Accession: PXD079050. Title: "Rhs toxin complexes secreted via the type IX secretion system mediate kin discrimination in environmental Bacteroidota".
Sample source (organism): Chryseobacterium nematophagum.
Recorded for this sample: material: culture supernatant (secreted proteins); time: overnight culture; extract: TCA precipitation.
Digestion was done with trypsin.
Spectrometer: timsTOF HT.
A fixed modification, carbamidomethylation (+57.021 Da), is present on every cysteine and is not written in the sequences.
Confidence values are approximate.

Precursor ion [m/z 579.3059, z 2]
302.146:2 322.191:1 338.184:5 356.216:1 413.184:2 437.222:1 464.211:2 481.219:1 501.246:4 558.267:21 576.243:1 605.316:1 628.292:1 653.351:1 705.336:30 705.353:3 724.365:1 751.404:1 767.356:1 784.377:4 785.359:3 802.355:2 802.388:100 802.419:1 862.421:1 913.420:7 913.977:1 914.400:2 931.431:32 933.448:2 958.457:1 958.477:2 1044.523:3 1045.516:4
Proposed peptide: LLEPFGYYR
Reliability: firm, 99%
PTMs: none | Chemical formula: C57H80N12O14 | Matched intensity: 84% | Cleavages seen: 7 of 8 | Order not shown by the fragments: Y8-R9
Identified fragments:
y2	338.184
b3	356.216
y3	501.246
y4	558.267
y5	705.336
y6-NH3	785.359
y6	802.388
b7-H2O	802.419
y7-H2O	913.420
y7-NH3	914.400
y7	931.431
y8	1044.523